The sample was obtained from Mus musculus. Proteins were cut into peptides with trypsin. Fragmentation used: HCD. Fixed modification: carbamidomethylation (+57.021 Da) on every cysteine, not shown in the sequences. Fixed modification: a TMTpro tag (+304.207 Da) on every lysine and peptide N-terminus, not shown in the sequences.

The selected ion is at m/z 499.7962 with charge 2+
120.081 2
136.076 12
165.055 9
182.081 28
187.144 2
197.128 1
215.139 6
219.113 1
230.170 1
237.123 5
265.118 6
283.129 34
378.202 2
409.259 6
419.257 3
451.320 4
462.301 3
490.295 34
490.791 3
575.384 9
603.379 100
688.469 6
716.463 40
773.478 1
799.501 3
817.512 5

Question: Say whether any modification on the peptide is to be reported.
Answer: No, there is none to report.

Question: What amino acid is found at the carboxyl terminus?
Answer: Tyrosine (Y)

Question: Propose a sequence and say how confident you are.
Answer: GGALITY
Confidence in the match: almost certain

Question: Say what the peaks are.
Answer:
y1	182.081
y2	283.129
b2	419.257
b3	490.295
b4	603.379
b5	716.463
b6	817.512
y2-H2O	265.118
y3-H2O	378.202
b6-H2O	799.501
a3	462.301
a4	575.384
a5	688.469
p-H2O 2+	490.791
internal IT-CO	187.144
internal IT-H2O	197.128
internal IT	215.139
Y immonium	136.076